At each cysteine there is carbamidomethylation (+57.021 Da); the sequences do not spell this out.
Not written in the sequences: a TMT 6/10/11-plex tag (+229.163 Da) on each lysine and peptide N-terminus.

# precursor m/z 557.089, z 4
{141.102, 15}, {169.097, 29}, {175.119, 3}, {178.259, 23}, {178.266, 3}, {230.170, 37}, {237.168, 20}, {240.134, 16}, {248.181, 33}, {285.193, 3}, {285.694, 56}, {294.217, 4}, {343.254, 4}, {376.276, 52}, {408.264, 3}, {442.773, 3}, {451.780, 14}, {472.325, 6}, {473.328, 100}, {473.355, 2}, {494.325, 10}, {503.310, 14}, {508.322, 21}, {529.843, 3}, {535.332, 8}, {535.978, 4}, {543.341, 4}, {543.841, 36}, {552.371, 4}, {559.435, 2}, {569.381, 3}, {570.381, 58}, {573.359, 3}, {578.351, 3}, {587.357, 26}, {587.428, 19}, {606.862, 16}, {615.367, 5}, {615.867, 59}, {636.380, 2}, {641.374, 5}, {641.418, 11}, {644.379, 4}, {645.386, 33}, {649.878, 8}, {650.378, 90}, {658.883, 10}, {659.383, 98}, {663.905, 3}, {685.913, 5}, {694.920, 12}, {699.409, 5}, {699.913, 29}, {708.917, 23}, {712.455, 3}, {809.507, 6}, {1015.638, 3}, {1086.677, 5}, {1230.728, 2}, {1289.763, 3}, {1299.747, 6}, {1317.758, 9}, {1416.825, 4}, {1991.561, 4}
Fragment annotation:
y1	376.276
y2	473.328
y2++	237.168
y3	570.381
y3++	285.694
y4	641.418
y5	712.455
y6	809.507
b1	587.428
b1++	294.217
b3++	408.264
b4++	451.780
b5	1015.638
b5++	508.322
b6	1086.677
b6++	543.841
b7++	587.357
b8	1230.728
b8++	615.867
b9	1317.758
b9++	659.383
b10	1416.825
b10++	708.917
y3-H2O	552.371
b4-H2O++	442.773
b6-NH3++	535.332
b7-H2O++	578.351
b8-H2O++	606.862
b9-H2O	1299.747
b9-H2O++	650.378
b10-H2O++	699.913
a1	559.435
a9	1289.763
int. PA-CO	141.102
int. PA	169.097
int. PAA	240.134
intact tag	230.170
First choice: KPMSLASGSVPAAPPK (secure)
Modifications: only the fixed ones | Intensity explained: 81% | Cleavages seen: 14 of 15 | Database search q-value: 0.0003 | Precursor neutral mass: 2224.327 Da

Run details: Taxon: Cricetulus griseus. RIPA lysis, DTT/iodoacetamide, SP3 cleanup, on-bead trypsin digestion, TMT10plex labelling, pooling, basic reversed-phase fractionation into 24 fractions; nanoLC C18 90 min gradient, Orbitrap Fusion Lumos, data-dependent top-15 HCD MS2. The protein sample was treated with trypsin for digestion. Instrument = Orbitrap Fusion Lumos; fragmentation = HCD.